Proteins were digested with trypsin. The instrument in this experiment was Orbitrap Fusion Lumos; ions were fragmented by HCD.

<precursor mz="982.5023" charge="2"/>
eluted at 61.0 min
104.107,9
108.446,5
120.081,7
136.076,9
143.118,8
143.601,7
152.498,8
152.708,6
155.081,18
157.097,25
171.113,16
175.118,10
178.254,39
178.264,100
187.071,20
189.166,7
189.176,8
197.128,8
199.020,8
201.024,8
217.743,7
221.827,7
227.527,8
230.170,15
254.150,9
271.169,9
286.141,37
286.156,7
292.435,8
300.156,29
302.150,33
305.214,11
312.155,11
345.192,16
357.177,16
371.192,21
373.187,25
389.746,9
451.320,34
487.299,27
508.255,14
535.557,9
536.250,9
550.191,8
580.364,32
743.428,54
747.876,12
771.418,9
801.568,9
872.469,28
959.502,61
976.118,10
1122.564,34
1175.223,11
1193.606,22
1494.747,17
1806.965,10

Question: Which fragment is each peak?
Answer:
120.081 immonium F
136.076 immonium Y
157.097 b2
286.141 b3
300.156 internal-GEI
302.150 internal-PGF
305.214 whole tag
371.192 internal-GEIA
373.187 internal-APGF
451.320 y1
536.250 internal-PGFAY
580.364 y2
743.428 y3
747.876 y10^2
872.469 y4
959.502 y5
1122.564 y6
1193.606 y7
1494.747 y10

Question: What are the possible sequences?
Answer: VGEIAPGFAYSEYEK[TMTpro] (almost certain, 98%)

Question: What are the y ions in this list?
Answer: y1, y2, y3, y4, y5, y6, y7 and y10.